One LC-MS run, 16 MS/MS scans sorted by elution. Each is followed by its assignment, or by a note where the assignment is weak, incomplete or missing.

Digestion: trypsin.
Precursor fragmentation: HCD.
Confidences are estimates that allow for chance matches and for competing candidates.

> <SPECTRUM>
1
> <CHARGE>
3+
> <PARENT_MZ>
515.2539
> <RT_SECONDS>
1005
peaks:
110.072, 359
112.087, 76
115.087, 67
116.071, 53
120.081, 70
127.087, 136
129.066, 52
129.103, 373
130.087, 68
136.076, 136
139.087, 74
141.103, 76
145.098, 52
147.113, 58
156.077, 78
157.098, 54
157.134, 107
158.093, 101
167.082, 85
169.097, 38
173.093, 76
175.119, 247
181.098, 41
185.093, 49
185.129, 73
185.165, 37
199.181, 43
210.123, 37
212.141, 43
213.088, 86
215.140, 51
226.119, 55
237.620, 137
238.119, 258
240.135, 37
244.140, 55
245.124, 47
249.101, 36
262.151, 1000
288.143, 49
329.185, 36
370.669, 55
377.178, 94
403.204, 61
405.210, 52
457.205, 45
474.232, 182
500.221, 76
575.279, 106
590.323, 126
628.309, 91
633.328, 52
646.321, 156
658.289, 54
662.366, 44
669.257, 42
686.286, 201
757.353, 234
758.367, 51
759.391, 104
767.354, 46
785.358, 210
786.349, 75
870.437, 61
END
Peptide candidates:
1. N[+0.9840]NRNEGVLATPDSR - tentative, 45%
2. NNRN[+0.9840]EGVLATPDSR - doubtful, 30%
3. NN[+0.9840]RNEGVLATPDSR - doubtful, 20%
The fragments leave the site open.
Labelled peaks, assuming the first: 175.12 = y1, 262.15 = y2, 377.18 = y3, 474.23 = y4, 237.62 = y4 2+, 575.28 = y5, 288.14 = y5 2+, 646.32 = y6, 500.22 = b4, 686.29 = b6, 785.36 = b7, 158.09 = y1-NH3, 244.14 = y2-H2O, 245.12 = y2-NH3, 457.21 = y4-NH3, 628.31 = y6-H2O, 669.26 = b6-NH3, 658.29 = a6, 129.10 = GV-CO internal, 145.10 = AT-CO internal, 157.10 = GV internal, 157.13 = LA-CO internal, 173.09 = AT internal, 185.09 = PD-CO internal, 185.13 = LA internal, 213.09 = PD internal, 112.09 = R-NH3 immonium

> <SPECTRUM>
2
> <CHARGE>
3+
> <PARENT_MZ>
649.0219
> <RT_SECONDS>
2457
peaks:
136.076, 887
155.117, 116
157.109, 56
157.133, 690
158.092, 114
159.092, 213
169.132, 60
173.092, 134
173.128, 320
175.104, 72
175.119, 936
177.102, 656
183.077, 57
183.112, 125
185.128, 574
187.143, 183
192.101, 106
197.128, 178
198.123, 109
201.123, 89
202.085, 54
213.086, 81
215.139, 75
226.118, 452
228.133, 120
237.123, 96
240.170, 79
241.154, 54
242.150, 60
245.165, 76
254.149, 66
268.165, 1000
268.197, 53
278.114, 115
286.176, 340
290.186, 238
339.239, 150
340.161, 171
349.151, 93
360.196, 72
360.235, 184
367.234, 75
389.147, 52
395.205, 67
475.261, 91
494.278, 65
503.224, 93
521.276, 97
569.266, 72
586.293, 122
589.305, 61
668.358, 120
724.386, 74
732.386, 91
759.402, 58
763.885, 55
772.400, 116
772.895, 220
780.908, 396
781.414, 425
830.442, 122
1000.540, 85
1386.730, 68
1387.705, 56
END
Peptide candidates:
1. ALTVPQNYAVAAK[+14.0157]SLNDR - doubtful, 25%
2. ALTVPQNYAVAAKSLND[+14.0157]R - doubtful, 10%
The fragments leave the site open.
Labelled peaks, assuming the first: 175.12 = y1, 494.28 = y9 2+, 668.36 = y12 2+, 732.39 = y13 2+, 780.91 = y14 2+, 830.44 = y15 2+, 185.13 = b2, 286.18 = b3, 157.11 = y1-H2O, 158.09 = y1-NH3, 586.29 = y5-H2O, 772.40 = y14-NH3 2+, 268.17 = b3-H2O, 367.23 = b4-H2O, 157.13 = a2, 169.13 = VP-CO internal, 173.13 = TV-CO internal, 183.11 = TV-H2O internal, 187.14 = LT-CO internal, 197.13 = VP internal, 198.12 = PQ-CO internal, 201.12 = TV internal, 215.14 = LT internal, 226.12 = PQ internal, 228.13 = LN internal, 242.15 = AVA internal, 278.11 = NY internal, 340.16 = PQN internal, 349.15 = NYA internal, 503.22 = PQNY internal, 136.08 = Y immonium, 781.41 = y14 2+ isotope

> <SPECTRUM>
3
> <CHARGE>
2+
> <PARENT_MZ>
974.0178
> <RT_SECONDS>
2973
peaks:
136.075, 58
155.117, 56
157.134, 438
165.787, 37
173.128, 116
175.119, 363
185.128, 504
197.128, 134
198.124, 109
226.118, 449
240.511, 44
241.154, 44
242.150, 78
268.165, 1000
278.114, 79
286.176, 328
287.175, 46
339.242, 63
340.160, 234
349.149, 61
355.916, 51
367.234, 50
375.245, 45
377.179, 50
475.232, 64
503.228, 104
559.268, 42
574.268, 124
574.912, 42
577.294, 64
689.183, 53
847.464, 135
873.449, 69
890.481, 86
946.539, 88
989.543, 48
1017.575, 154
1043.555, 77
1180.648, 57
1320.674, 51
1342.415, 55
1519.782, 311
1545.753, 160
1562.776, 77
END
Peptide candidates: unassigned

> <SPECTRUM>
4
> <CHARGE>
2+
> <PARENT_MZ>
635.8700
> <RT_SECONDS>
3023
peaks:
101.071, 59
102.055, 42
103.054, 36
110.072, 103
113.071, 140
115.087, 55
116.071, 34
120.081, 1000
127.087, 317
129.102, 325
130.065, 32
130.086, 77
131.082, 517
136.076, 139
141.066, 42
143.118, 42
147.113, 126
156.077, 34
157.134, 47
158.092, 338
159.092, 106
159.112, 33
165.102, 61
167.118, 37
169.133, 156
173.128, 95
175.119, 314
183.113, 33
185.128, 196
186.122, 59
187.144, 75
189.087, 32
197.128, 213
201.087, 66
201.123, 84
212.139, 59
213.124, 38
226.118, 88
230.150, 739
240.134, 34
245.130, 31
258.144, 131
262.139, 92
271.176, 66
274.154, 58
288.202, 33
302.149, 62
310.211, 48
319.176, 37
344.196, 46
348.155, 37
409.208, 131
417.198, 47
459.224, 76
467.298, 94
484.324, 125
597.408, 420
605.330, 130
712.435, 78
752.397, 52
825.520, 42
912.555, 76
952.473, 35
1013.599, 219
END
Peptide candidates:
1. [+57.0215]-TVTSLDLPVLR - leaning, 70%
Labelled peaks: 175.12 = y1, 288.20 = y2, 484.32 = y4, 597.41 = y5, 712.44 = y6, 825.52 = y7, 912.56 = y8, 1013.60 = y9, 258.14 = b2, 158.09 = y1-NH3, 271.18 = y2-NH3, 467.30 = y4-NH3, 240.13 = b2-H2O, 131.08 = a1, 230.15 = a2, 310.21 = LPV internal, 417.20 = TSLD internal

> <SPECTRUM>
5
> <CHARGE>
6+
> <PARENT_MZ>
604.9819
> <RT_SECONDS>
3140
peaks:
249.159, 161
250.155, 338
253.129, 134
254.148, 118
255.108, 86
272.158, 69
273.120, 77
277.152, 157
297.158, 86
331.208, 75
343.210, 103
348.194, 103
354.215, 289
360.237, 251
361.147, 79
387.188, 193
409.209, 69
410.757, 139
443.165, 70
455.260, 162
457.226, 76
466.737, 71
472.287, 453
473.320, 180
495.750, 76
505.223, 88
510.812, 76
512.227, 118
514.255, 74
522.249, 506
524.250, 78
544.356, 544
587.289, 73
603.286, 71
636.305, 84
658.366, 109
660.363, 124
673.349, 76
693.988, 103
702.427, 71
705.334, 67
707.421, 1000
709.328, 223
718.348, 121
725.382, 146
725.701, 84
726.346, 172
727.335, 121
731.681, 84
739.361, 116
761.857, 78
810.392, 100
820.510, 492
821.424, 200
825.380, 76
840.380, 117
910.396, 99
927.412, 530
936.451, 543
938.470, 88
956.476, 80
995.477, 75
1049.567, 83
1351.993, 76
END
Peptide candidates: unknown

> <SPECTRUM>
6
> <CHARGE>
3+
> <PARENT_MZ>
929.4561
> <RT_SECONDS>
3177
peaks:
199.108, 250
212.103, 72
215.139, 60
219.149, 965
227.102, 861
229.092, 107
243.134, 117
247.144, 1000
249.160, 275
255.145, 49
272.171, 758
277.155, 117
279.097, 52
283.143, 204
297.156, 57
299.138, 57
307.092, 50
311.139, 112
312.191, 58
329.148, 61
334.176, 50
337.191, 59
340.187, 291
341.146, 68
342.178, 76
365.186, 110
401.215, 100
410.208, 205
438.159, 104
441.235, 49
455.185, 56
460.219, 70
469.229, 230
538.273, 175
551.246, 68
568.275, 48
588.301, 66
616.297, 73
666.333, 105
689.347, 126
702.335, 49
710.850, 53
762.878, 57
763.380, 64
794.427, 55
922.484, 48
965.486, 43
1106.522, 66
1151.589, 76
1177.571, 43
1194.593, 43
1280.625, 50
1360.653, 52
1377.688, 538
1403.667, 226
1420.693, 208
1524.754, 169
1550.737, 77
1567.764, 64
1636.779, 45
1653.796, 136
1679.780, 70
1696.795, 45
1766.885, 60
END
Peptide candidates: no peptide assigned

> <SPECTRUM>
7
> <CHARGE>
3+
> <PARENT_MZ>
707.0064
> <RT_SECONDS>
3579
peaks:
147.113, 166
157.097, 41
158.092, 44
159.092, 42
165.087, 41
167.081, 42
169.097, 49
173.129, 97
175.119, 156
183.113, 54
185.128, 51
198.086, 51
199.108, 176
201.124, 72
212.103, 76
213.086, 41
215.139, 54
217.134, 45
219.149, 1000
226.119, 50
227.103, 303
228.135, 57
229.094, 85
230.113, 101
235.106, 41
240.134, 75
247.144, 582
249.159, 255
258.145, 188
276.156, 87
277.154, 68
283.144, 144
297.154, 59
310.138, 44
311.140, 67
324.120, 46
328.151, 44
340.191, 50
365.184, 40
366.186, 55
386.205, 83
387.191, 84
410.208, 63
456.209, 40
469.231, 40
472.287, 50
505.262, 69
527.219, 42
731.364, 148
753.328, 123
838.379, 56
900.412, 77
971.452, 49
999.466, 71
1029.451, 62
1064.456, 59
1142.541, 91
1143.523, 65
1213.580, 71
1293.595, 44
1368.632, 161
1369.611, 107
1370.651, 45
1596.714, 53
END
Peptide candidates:
1. VFYLGGNPEIEFPETQEK with a sodium ion in place of a proton (+21.982 Da); the site is not settled - fairly confident, 90%
Labelled peaks: 147.11 = y1, 276.16 = y2, 505.26 = y4, 731.36 = y6, 366.19 = y6 2+, 1029.45 = y8, 1142.54 = y9, 1368.63 = y11, 1596.71 = y14, 247.14 = b2, 410.21 = b3, 258.15 = y2-H2O, 386.21 = y3-H2O, 387.19 = y3-NH3, 1370.65 = b12-H2O, 219.15 = a2, 199.11 = PE-CO internal, 212.10 = NP internal, 227.10 = PE internal, 228.14 = LGG internal, 229.09 = GGN internal, 230.11 = TQ internal, 249.16 = YL-CO internal, 277.15 = YL internal, 283.14 = FY-CO internal, 310.14 = PET-H2O internal, 311.14 = FY internal, 328.15 = PET internal, 456.21 = PETQ internal

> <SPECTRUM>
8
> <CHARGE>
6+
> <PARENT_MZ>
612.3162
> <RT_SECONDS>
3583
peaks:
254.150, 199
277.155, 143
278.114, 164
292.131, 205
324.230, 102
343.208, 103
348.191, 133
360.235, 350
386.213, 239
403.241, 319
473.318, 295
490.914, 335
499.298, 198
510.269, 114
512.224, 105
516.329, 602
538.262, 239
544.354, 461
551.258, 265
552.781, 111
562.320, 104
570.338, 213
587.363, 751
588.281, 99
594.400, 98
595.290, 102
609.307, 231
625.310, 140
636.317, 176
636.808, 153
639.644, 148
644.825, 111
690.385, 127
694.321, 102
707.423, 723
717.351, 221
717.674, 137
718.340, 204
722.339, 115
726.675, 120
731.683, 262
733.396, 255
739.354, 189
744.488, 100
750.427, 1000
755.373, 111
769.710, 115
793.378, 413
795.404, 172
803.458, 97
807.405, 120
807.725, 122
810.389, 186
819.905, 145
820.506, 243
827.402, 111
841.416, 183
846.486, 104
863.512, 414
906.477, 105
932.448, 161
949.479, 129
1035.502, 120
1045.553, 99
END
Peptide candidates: no reliable match

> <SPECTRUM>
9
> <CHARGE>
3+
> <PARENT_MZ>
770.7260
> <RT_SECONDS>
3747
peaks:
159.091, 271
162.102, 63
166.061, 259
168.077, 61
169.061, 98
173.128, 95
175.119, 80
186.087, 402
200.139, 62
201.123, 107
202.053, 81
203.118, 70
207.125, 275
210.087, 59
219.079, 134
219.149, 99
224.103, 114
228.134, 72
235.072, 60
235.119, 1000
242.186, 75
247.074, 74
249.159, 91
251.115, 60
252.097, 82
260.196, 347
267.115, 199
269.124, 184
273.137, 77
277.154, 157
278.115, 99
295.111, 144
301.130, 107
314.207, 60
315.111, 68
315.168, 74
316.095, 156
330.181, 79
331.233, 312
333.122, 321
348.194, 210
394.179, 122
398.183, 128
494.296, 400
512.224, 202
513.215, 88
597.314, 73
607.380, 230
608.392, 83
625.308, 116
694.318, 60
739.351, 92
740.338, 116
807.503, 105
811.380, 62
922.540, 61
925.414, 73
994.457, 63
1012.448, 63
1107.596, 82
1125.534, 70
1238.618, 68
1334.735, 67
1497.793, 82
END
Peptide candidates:
1. NAM[+15.9949]FVPHYNLN[+0.9840]ANSIIYALK - doubtful, 35%
2. NAM[+15.9949]FVPHYNLN[+0.9840]ANSILYALK - doubtful, 35%
3. NAM[+15.9949]FVPHYNLNAN[+0.9840]SIIYALK - doubtful, 20%
Labelled peaks, assuming the first: 260.20 = y2, 331.23 = y3, 494.30 = y4, 607.38 = y5, 807.50 = y7, 1107.60 = y10, 1334.74 = y12, 1497.79 = y13, 186.09 = b2, 333.12 = b3, 242.19 = y2-H2O, 314.21 = y3-NH3, 168.08 = b2-H2O, 169.06 = b2-NH3, 269.12 = b3-CH4SO, 315.11 = b3-H2O, 316.10 = b3-NH3, 398.18 = b7-H2O 2+, 315.17 = NSI internal, 348.19 = IYA internal, 394.18 = M[+15.9949]FV internal, 512.22 = PHYN internal, 625.31 = PHYNL internal, 740.34 = PHYNLN[+0.9840] internal

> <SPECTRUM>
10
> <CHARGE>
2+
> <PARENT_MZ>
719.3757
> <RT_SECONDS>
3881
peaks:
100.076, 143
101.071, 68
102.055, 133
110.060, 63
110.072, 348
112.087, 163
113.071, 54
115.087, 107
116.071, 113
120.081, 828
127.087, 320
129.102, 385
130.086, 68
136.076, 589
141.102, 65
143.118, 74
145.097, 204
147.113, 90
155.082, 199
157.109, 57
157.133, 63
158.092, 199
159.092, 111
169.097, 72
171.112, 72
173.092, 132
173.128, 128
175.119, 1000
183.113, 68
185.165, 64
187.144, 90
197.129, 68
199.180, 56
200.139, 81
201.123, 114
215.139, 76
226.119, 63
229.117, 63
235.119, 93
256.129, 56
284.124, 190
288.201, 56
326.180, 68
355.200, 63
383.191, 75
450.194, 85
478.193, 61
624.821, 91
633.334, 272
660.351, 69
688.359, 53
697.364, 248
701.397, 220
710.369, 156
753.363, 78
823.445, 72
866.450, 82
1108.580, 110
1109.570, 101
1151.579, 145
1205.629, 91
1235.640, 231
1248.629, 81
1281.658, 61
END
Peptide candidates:
1. ATPGEVLANAFGLR + a sodium ion in place of a proton (+21.982 Da) (site open) - tentative, 40%
Labelled peaks: 175.12 = y1, 288.20 = y2, 633.33 = y12 2+, 173.09 = b2, 478.19 = b5, 157.11 = y1-H2O, 158.09 = y1-NH3, 660.35 = y6-NH3, 1151.58 = y11-NH3, 1248.63 = y12-NH3, 624.82 = y12-NH3 2+, 155.08 = b2-H2O, 145.10 = a2, 450.19 = a5, 710.37 = precursor-H2O 2+, 256.13 = TPG internal, 112.09 = R-NH3 immonium, 120.08 = F immonium

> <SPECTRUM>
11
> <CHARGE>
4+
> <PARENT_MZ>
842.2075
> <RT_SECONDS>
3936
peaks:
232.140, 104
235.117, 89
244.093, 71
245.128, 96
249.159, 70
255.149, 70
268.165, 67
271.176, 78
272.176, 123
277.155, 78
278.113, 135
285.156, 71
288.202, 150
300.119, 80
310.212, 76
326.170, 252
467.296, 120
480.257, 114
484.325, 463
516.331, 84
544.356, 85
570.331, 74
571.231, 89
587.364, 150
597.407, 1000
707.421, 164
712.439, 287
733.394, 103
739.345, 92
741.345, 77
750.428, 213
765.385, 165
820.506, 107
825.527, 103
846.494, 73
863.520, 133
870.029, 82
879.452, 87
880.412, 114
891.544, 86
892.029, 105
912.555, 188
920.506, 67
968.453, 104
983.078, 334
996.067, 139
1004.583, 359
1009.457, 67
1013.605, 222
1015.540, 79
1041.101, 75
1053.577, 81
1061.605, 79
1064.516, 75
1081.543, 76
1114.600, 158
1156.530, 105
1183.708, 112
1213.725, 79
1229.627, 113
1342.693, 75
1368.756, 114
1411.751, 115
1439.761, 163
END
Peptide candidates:
1. LNIGPSSSPDIYNPEAGRIK[+43.0058]TVTSLDLPVLR - doubtful, 30%
Labelled peaks: 288.20 = y2, 484.33 = y4, 597.41 = y5, 712.44 = y6, 825.53 = y7, 912.56 = y8, 1013.61 = y9, 1213.73 = y11, 891.54 = y16 2+, 1004.58 = y18 2+, 1061.61 = y19 2+, 968.45 = b10, 1081.54 = b11, 271.18 = y2-NH3, 467.30 = y4-NH3, 996.07 = y18-NH3 2+, 1064.52 = b11-NH3, 249.16 = IY-CO internal, 268.17 = IGP internal, 277.16 = IY internal, 278.11 = YN internal, 285.16 = NIG internal, 300.12 = SPD internal, 310.21 = LPV internal, 326.17 = PDI internal

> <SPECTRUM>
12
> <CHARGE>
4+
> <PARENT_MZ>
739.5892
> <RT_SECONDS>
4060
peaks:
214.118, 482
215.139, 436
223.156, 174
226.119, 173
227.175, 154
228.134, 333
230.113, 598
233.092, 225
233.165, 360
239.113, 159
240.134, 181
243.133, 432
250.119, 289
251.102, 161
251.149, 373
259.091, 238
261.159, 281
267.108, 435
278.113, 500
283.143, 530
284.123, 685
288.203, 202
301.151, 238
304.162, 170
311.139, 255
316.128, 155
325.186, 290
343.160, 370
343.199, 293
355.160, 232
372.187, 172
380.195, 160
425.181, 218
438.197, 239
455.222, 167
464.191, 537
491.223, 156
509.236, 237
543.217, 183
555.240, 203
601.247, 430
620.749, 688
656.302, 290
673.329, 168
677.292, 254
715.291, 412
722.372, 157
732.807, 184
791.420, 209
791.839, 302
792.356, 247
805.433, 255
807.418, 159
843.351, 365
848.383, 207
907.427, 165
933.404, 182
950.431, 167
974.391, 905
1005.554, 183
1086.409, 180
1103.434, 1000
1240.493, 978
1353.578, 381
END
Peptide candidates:
1. APADK[+43.0058]FYNYFLTQLHEMQNHC[+57.0215]ER - tentative, 40%
2. [+43.0058]-APADKFYNYFLTQLHEMQNHC[+57.0215]ER - tentative, 40%
The fragments leave the site open.
Labelled peaks, assuming the first: 304.16 = y2, 464.19 = y3, 601.25 = y4, 715.29 = y5, 843.35 = y6, 974.39 = y7, 1103.43 = y8, 1240.49 = y9, 620.75 = y9 2+, 1353.58 = y10, 677.29 = y10 2+, 791.84 = y12 2+, 848.38 = y13 2+, 240.13 = b3, 355.16 = b4, 673.33 = b6, 950.43 = b8, 1086.41 = y8-NH3, 543.22 = y8-H2O 2+, 732.81 = y11-NH3 2+, 509.24 = b5-NH3, 656.30 = b6-NH3, 933.40 = b8-NH3, 215.14 = LT internal, 223.16 = LH-CO internal, 230.11 = TQ internal, 233.17 = FL-CO internal, 239.11 = HE-CO internal, 250.12 = YN-CO internal, 251.15 = LH internal, 261.16 = FL internal, 267.11 = HE internal, 278.11 = YN internal, 283.14 = FY-CO internal, 284.12 = PAD internal, 311.14 = FY internal, 325.19 = LTQ-H2O internal, 343.20 = LTQ internal, 380.20 = LHE internal, 425.18 = FYN internal, 455.22 = PADK[+43.0058] internal

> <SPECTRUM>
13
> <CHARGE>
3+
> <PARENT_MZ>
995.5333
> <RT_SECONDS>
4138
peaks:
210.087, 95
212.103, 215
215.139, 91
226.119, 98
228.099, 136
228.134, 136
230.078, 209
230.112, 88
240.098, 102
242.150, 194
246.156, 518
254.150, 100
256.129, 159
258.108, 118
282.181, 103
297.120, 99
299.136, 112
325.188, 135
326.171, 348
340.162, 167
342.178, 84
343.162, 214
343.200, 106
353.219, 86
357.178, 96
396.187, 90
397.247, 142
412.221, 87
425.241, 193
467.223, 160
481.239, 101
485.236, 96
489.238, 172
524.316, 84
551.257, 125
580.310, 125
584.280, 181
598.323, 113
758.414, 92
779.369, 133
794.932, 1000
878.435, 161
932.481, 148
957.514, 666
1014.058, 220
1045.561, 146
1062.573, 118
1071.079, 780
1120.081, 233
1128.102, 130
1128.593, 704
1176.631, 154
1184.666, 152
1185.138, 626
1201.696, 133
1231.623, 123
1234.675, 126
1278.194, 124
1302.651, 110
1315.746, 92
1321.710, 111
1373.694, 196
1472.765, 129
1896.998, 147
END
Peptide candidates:
1. LAGTSSVIN[+0.9840]NLPLDVVAATFNLQRNEAR - fairly confident, 85%
Formula: C129H214N38O43 | Precursor error: +1.8 ppm | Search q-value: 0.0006
Labelled peaks: 246.16 = y2, 489.24 = y4, 794.93 = y14 2+, 957.51 = y17 2+, 1014.06 = y18 2+, 1071.08 = y19 2+, 1128.59 = y20 2+, 1185.14 = y21 2+, 1234.68 = y22 2+, 1278.19 = y23 2+, 1321.71 = y24 2+, 242.15 = b3, 343.20 = b4, 1231.62 = y10-NH3, 1302.65 = y11-NH3, 1373.69 = y12-NH3, 1472.77 = y13-NH3, 1897.00 = y17-NH3, 1062.57 = y19-NH3 2+, 1120.08 = y20-NH3 2+, 1176.63 = y21-NH3 2+, 325.19 = b4-H2O, 412.22 = b5-H2O, 598.32 = b7-H2O, 212.10 = AGT-H2O internal, 228.13 = NL internal, 230.08 = N[+0.9840]N internal, 230.11 = AGT internal, 326.17 = PLD internal, 343.16 = IN[+0.9840]N internal, 425.24 = PLDV internal

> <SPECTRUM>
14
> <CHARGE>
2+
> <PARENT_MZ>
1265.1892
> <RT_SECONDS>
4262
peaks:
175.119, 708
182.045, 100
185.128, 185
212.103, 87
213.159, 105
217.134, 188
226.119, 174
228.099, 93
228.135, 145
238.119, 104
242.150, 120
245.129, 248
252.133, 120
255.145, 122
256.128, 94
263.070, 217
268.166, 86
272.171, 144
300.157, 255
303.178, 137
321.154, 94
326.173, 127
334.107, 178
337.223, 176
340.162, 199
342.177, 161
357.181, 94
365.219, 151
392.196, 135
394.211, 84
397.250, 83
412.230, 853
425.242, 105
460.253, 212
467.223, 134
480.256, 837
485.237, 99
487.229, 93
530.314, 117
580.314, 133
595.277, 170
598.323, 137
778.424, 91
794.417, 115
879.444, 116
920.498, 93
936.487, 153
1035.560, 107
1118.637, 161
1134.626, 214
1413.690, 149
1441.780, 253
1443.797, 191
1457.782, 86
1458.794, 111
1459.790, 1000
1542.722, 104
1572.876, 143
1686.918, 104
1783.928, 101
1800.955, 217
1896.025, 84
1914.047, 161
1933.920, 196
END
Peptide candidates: unidentified

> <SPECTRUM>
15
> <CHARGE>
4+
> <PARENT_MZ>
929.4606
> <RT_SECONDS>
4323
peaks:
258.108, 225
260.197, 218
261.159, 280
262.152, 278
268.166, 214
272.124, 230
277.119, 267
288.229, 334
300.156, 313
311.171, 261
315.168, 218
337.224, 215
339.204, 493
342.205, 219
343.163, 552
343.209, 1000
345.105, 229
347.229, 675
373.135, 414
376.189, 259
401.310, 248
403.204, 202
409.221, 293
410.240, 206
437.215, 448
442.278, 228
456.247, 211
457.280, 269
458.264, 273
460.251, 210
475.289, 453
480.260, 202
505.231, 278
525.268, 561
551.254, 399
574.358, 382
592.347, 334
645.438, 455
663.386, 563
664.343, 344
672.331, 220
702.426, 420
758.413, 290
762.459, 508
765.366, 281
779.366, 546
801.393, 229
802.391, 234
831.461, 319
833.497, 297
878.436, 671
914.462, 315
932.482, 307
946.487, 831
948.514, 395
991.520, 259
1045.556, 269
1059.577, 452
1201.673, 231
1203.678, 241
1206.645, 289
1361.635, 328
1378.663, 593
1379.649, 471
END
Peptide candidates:
1. LLDLHAVADSNNDPQLADFIESEFLDEQVQSIK selected as M+1 - leaning, 65%
2. LLN[+0.9840]LHAVADSNNDPQLADFIESEFLDEQVQSIK selected as M+1 - doubtful, 25%
Labelled peaks, assuming the first: 260.20 = y2, 347.23 = y3, 475.29 = y4, 574.36 = y5, 702.43 = y6, 831.46 = y7, 946.49 = y8, 1059.58 = y9, 1206.65 = y10, 342.21 = b3, 592.35 = b5, 663.39 = b6, 762.46 = b7, 833.50 = b8, 948.51 = b9, 1378.66 = b13, 802.39 = b15 2+, 457.28 = y4-H2O, 458.26 = y4-NH3, 1361.64 = b13-NH3, 300.16 = LAD internal, 315.17 = VQS internal, 339.20 = PQL internal, 373.14 = DEQ internal, 376.19 = DFI internal, 410.24 = PQLA internal, 437.22 = DLHA internal, 505.23 = DFIE internal, 525.27 = PQLAD internal

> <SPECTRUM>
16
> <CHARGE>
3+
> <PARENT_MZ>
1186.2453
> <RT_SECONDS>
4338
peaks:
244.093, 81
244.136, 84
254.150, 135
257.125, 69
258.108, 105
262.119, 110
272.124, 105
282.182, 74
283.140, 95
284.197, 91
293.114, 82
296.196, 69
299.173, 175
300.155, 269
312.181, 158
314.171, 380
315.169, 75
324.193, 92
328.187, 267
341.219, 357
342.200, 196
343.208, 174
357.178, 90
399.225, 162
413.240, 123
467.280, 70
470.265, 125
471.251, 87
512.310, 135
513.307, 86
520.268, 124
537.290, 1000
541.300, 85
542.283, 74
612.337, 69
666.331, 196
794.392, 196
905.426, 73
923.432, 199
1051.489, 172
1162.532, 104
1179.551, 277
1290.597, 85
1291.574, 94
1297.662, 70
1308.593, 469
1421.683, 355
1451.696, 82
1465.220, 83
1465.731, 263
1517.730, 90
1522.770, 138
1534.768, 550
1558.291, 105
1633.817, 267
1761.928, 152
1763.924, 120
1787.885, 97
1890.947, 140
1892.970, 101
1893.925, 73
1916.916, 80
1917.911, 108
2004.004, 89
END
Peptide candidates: not identified